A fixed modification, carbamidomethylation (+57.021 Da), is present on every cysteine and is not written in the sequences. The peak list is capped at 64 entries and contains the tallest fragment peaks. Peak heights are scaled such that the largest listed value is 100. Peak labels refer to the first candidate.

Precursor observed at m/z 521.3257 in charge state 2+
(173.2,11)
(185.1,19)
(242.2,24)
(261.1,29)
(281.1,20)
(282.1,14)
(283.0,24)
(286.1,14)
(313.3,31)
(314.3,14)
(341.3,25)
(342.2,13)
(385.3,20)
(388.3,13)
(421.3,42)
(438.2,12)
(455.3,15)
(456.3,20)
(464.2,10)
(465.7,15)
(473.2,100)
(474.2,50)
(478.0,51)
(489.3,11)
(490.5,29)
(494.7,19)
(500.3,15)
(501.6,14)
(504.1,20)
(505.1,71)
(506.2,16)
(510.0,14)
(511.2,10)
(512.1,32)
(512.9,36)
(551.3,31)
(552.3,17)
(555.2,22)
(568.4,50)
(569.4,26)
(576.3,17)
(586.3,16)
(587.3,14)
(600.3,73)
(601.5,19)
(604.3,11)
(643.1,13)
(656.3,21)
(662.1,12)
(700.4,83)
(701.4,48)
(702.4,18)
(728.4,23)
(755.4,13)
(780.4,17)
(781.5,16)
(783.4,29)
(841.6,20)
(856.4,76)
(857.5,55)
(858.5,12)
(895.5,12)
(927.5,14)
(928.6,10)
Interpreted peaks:
a_2: 173.2
y_2: 261.1
a_3: 286.1
b_4: 385.3
y_8++: 421.3
b_5-H2O: 438.2
y_4-H2O: 455.3
b_5: 456.3
y_4: 473.2
p-H2O++: 512.1
b_6-H2O: 551.3
y_5: 586.3
y_7: 728.4
y_8: 841.6
b_9: 895.5
Best hit: EALAALVLNK (prob. 0.99)
Molecular formula: C47H84N12O14 | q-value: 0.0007 | Precursor neutral mass: 1040.637 Da

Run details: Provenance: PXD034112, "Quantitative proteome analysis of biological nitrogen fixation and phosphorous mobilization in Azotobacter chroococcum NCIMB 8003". Peptides were produced with trypsin as the protease. Instrument: Orbitrap Fusion (fragmentation by CID). Fragment m/z values are accurate only to about 0.5.